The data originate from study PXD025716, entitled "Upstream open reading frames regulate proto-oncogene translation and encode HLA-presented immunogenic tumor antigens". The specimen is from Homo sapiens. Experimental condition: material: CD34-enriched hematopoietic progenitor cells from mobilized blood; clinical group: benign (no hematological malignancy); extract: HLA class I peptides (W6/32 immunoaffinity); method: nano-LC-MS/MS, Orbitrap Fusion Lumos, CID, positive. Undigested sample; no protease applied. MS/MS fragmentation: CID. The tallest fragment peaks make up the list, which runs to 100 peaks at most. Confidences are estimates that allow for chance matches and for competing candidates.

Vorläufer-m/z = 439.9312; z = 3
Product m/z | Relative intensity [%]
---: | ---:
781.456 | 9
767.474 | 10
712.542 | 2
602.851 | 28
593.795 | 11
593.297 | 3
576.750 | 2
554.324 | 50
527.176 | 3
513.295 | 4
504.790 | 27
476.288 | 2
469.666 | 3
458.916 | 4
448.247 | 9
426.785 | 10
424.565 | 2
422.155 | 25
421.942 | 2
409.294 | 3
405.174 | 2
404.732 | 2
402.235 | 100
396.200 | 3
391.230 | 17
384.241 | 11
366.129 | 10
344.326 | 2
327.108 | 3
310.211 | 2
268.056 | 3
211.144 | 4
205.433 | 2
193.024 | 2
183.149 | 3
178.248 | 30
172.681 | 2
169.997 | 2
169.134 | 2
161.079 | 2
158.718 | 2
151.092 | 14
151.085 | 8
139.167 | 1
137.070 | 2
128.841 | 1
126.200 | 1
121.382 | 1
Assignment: LPVLSPPRWPR
P(correct): 99%
Chemical formula: C63H100N18O13
Calculated monoisotopic mass: 1316.7717 Da
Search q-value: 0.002
Source protein: Transmembrane 9 superfamily member 2 (TM9SF2, Q99805)
Residues: 5-15
Order not fixed by the main ion series: P6-R11
Explained peaks:
y10^3+ 402.24
y9^2+ 554.32
y10^2+ 602.85
y8^2+ 504.79
y7^2+ 448.25
b2 211.14
a2 183.15
y6^2+ 404.73
b3 310.21